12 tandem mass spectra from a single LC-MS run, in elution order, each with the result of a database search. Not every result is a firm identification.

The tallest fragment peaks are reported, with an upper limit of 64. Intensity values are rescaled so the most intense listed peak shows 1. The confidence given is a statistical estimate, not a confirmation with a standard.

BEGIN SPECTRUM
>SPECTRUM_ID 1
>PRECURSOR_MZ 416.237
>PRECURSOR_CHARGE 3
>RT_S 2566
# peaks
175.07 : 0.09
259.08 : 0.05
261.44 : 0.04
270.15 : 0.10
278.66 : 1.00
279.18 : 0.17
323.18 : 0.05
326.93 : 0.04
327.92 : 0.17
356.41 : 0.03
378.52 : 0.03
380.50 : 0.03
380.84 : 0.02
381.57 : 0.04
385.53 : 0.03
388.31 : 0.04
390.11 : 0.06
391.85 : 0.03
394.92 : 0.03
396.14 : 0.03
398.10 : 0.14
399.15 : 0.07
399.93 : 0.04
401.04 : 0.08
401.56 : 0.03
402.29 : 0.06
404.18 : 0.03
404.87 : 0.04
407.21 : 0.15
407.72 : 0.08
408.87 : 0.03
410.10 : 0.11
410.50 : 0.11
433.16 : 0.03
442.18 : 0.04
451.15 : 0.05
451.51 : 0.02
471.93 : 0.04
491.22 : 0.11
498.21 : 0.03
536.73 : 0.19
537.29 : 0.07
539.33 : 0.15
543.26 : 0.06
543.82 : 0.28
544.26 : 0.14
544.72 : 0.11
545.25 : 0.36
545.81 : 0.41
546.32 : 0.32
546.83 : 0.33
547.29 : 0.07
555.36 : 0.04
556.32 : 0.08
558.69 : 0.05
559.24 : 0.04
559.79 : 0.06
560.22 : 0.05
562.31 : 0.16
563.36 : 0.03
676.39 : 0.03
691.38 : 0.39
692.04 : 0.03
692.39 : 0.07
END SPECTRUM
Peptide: (tmtpro)-WAEPQRR (low, 40%) / anything else (low, 60%)
Observed mass: 1245.689 Da
Peak annotations: 175.07 -> y1, 278.66 -> y4(2+), 410.50 -> precursor-H2O(3+), 491.22 -> b1, 536.73 -> b6(2+), 539.33 -> y4-NH3, 544.26 -> b2-H2O, 556.32 -> y4, 562.31 -> b2, 563.36 -> b2 M+1, 691.38 -> b3

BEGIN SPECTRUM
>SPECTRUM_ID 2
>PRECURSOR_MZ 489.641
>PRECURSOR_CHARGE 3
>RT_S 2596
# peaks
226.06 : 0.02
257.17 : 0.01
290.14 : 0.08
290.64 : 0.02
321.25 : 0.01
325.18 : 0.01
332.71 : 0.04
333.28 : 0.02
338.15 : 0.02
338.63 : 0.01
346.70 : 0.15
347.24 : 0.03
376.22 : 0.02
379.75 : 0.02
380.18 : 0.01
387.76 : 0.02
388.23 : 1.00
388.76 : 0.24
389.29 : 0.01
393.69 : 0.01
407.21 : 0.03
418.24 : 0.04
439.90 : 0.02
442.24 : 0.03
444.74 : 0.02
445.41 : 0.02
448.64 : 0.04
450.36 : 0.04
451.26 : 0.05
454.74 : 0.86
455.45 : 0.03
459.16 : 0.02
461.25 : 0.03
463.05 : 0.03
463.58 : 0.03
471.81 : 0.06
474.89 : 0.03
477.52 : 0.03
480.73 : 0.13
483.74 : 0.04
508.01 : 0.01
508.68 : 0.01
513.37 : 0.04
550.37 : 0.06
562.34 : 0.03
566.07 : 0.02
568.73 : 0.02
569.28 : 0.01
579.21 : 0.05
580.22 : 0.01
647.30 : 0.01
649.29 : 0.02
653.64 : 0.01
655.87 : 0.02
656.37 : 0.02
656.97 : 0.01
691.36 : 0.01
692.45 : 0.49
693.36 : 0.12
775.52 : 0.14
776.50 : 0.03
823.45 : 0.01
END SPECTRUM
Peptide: unassigned
Observed mass: 1465.901 Da

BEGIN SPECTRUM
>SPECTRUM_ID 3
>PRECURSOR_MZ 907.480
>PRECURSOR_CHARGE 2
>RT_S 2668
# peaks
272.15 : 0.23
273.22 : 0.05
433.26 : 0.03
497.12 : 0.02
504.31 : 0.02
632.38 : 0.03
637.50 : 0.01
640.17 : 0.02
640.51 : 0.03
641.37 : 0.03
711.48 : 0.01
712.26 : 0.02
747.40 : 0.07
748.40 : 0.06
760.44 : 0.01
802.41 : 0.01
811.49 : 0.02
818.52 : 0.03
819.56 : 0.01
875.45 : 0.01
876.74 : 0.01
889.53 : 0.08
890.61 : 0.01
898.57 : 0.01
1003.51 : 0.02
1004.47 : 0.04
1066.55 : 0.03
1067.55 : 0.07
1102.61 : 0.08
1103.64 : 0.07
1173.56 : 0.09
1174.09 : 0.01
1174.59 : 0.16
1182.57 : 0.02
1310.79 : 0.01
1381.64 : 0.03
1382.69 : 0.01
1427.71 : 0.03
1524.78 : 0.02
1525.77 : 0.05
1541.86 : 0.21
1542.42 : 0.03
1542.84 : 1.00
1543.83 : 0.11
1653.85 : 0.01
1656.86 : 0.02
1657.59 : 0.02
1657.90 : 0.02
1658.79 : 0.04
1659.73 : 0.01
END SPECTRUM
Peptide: unassigned
Observed mass: 1812.945 Da

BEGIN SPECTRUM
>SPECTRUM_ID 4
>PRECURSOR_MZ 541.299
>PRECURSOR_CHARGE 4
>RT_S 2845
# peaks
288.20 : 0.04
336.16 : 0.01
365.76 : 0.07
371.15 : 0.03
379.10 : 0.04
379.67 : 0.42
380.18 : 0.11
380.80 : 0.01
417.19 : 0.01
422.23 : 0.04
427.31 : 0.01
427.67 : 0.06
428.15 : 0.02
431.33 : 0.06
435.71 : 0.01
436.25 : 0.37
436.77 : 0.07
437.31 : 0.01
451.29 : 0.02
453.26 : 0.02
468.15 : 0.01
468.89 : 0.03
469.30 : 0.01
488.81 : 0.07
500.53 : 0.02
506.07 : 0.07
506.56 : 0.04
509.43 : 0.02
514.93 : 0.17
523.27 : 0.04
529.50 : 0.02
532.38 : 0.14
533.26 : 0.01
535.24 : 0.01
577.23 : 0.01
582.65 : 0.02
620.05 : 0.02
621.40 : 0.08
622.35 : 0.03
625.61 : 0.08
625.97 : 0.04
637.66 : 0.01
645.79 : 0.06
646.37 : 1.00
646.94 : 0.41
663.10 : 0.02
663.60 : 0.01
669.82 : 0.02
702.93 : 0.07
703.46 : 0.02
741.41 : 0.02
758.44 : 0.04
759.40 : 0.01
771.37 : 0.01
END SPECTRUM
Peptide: (tmtpro)-TTNHLPK(tmtpro)DDDELR (high, 95%)
Observed mass: 2161.167 Da
Peak annotations: 288.20 -> y2, 379.67 -> b4(2+), 436.25 -> b5(2+), 514.93 -> y10(3+), 532.38 -> y4, 533.26 -> y4 M+1, 621.40 -> b3, 622.35 -> b3 M+1, 646.37 -> y8(2+), 702.93 -> y9(2+), 741.41 -> b4-NH3

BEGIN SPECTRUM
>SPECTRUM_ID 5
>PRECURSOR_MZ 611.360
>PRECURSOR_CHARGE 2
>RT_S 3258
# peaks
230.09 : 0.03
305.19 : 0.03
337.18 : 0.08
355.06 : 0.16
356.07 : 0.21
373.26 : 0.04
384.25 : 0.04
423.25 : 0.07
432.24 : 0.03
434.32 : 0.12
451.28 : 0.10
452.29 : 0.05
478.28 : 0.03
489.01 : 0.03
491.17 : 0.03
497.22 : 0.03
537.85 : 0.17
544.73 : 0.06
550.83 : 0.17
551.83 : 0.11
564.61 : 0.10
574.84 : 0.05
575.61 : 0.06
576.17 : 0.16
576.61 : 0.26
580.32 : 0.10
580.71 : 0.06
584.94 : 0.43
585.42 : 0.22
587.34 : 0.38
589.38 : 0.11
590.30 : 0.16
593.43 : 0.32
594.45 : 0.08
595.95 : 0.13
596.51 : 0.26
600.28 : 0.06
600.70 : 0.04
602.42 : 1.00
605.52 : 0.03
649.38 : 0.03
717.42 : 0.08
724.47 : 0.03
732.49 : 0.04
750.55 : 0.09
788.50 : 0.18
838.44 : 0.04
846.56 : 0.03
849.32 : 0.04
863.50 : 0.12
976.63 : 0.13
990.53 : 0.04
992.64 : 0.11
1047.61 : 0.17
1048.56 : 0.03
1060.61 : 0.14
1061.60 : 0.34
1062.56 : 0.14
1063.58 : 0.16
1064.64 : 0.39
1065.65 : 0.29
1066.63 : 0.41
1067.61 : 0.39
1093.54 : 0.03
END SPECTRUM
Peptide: (tmtpro)-EAGSTLLAR (high, 90%)
From protein: Transcriptional regulator, TetR family (KY5_5054c, A0A291QEN8); Observed mass: 1220.705 Da
Peak annotations: 434.32 -> b1, 602.42 -> precursor-H2O(2+), 649.38 -> b4, 717.42 -> y7, 732.49 -> b5-H2O, 750.55 -> b5, 788.50 -> y8, 863.50 -> b6, 976.63 -> b7, 1047.61 -> b8, 1048.56 -> b8 M+1

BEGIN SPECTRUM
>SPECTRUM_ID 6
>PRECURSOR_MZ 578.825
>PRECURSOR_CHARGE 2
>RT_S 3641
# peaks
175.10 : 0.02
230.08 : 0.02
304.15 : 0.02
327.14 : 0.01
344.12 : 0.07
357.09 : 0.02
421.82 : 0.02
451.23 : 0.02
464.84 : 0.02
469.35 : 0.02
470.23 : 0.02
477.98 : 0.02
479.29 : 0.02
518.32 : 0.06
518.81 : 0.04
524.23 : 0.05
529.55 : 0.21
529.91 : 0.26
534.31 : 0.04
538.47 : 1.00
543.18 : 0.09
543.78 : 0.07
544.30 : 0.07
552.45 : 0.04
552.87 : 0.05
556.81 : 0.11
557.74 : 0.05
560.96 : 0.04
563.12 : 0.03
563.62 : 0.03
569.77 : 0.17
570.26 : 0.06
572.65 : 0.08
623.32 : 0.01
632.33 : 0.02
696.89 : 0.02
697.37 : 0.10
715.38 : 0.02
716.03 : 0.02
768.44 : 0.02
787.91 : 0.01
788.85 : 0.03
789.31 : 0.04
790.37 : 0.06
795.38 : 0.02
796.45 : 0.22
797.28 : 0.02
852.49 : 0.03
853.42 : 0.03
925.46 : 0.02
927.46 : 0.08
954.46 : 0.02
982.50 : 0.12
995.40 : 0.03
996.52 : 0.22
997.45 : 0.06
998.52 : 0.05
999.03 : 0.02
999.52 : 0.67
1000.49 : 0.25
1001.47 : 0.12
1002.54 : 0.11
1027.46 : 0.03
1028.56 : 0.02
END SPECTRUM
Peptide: (tmtpro)-GATYVWR (low, 60%) / anything else (low, 40%)
Observed mass: 1155.635 Da
Peak annotations: 175.10 -> y1, 344.12 -> y2-NH3, 534.31 -> b3, 569.77 -> precursor-H2O(2+), 697.37 -> b4, 796.45 -> b5, 797.28 -> b5 M+1, 982.50 -> b6

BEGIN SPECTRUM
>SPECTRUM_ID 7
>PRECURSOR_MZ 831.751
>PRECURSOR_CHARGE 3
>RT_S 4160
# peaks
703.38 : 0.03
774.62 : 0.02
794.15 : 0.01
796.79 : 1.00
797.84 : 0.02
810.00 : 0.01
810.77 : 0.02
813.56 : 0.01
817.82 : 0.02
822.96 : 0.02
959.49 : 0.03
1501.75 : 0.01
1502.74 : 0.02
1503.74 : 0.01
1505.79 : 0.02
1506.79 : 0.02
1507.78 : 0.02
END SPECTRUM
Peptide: no peptide assigned
Observed mass: 2492.231 Da

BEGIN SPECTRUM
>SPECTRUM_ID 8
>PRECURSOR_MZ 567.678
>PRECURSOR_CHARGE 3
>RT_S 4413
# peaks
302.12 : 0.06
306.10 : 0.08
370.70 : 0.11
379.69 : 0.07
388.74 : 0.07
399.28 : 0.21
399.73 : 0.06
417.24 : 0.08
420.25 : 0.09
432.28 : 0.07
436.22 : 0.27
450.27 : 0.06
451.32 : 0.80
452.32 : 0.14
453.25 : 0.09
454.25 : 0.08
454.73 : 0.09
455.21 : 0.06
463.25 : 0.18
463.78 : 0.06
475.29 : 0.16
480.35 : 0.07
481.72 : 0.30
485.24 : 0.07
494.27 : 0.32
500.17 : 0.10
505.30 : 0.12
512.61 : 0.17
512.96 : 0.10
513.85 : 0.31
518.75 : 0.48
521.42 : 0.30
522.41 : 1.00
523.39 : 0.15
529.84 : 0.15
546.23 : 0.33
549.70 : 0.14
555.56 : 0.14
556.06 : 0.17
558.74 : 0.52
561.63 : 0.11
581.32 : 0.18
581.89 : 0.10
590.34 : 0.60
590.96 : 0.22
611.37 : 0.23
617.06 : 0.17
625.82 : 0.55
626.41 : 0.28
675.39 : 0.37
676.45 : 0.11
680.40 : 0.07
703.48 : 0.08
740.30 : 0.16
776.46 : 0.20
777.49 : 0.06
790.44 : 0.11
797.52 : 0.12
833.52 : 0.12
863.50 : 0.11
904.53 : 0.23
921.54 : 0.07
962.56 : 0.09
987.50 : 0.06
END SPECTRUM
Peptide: unidentified
Observed mass: 1700.012 Da

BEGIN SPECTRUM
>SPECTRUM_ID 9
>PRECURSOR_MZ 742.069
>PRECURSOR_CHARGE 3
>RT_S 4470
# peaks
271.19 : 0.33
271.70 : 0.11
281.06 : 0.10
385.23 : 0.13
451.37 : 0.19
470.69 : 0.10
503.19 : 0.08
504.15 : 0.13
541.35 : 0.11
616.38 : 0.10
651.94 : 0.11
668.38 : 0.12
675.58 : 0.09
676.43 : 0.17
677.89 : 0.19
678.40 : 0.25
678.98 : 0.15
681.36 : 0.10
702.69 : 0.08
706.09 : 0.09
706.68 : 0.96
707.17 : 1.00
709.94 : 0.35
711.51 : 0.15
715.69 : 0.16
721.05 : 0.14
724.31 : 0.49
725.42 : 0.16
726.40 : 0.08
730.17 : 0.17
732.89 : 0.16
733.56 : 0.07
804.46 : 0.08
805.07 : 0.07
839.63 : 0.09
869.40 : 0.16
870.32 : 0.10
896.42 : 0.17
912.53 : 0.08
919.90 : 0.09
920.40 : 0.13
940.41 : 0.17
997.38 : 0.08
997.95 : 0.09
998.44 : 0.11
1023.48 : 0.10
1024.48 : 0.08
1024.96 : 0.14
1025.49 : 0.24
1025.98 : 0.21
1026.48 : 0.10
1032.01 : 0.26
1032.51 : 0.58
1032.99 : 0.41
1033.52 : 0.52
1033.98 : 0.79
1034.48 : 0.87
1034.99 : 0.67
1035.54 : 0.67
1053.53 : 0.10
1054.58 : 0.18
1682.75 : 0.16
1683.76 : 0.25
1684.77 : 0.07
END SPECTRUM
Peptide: no reliable match
Observed mass: 2223.185 Da

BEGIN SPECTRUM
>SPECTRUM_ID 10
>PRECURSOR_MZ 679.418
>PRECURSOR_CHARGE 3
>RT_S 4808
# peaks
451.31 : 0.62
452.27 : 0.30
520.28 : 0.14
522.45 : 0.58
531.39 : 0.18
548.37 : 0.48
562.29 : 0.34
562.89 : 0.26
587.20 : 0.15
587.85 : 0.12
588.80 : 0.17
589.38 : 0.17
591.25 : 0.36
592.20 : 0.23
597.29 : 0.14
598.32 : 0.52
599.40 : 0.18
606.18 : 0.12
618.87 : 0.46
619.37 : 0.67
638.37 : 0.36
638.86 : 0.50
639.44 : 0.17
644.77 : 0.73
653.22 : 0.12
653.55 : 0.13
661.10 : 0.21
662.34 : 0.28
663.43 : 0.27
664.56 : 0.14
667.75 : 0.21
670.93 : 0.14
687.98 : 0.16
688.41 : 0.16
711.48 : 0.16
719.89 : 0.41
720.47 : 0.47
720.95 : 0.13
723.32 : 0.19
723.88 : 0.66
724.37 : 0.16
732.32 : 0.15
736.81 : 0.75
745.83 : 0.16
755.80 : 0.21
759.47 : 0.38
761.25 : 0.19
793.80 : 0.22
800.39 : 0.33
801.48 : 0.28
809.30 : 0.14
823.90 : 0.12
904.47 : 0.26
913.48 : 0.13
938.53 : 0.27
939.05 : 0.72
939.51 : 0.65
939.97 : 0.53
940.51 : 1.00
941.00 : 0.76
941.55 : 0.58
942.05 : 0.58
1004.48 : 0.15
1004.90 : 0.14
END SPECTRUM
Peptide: none found
Observed mass: 2035.232 Da

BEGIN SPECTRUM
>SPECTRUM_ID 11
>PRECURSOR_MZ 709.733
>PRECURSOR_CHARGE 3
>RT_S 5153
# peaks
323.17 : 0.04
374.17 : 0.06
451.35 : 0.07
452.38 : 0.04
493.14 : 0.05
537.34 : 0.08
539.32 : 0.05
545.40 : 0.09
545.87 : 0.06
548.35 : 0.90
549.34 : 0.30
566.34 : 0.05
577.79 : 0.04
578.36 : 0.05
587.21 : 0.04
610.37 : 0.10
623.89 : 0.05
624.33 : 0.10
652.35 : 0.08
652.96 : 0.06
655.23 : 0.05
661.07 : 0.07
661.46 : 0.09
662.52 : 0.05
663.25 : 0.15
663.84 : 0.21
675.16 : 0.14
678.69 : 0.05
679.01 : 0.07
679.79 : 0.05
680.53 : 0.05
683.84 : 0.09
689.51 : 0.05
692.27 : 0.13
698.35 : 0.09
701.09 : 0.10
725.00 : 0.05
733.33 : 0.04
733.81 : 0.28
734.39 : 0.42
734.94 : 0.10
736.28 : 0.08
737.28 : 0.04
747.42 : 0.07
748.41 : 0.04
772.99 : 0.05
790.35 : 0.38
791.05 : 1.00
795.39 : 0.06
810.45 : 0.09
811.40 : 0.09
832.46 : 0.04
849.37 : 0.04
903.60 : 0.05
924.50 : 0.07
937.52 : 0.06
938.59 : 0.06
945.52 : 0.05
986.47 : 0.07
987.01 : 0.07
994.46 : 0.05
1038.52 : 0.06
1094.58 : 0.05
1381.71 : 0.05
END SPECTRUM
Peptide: no confident match
Observed mass: 2126.177 Da

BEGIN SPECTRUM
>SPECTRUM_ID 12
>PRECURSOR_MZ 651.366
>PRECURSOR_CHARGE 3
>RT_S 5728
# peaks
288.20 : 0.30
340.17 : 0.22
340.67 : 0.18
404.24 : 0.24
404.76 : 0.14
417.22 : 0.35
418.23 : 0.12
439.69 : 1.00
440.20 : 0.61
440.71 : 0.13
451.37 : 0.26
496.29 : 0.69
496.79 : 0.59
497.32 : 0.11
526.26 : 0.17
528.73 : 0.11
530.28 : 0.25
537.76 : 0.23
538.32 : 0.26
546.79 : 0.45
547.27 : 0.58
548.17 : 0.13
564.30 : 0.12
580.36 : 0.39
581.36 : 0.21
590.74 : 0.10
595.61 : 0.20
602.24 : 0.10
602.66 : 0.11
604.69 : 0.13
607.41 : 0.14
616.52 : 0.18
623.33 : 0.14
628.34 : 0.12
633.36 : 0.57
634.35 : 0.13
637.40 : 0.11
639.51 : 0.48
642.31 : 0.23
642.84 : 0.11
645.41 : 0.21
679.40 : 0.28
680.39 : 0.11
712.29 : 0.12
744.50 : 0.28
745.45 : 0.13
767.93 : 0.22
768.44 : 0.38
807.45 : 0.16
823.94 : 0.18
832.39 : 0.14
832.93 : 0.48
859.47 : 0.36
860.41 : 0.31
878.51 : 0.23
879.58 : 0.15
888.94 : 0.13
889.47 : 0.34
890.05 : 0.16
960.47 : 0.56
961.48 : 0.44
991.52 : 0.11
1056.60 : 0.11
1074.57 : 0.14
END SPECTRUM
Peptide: (tmtpro)-FGAVQALTDVDLEIR at M+1 (high, 90%)
Observed mass: 1951.076 Da (M+1 peak)
Peak annotations: 288.20 -> y2, 417.22 -> y3, 418.23 -> y3 M+1, 496.29 -> b7(2+), 530.28 -> y4, 537.76 -> y9(2+) or b8-H2O(2+), 547.27 -> b8(2+), 580.36 -> b3, 679.40 -> b4, 680.39 -> b4 M+1, 744.50 -> y6, 745.45 -> y6 M+1, 767.93 -> b12(2+), 807.45 -> b5, 832.93 -> b13(2+), 859.47 -> y7, 878.51 -> b6, 879.58 -> b6 M+1, 889.47 -> b14(2+), 960.47 -> y8, 991.52 -> b7, 1056.60 -> y9-NH3

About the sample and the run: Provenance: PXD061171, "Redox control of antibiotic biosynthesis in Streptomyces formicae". This sample is of Streptomyces formicae origin. Experimental condition: material: whole-cell biomass; medium: SFM agar; time: 5 days growth. Peptides were produced with trypsin as the protease. MS2 spectra: CID, acquired on Orbitrap Eclipse. Fragment masses are of low resolution, good to about 0.5 m/z.